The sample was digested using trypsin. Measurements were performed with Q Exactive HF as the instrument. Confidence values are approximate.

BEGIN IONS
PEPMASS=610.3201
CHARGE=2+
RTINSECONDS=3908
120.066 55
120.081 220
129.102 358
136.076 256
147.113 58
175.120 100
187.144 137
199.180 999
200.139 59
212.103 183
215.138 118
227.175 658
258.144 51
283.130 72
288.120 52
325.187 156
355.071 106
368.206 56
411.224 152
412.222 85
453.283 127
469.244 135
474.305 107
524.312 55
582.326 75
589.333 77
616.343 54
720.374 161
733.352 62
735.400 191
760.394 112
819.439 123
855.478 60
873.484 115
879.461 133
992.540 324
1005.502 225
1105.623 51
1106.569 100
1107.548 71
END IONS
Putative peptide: LTGEVMDIVSR
Match probability: 0.99
PTMs: none
Molecular formula: C51H90N14O18S
Matched intensity: 18%
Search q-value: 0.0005
Measured neutral mass: 1218.626 Da
Stretches of unproven order: G3-E4, I8-S10
Explained peaks: [(175.120, "y1"), (474.305, "y4"), (589.333, "y5"), (720.374, "y6"), (819.439, "y7"), (1005.502, "y9"), (1106.569, "y10"), (215.138, "b2"), (187.144, "a2")]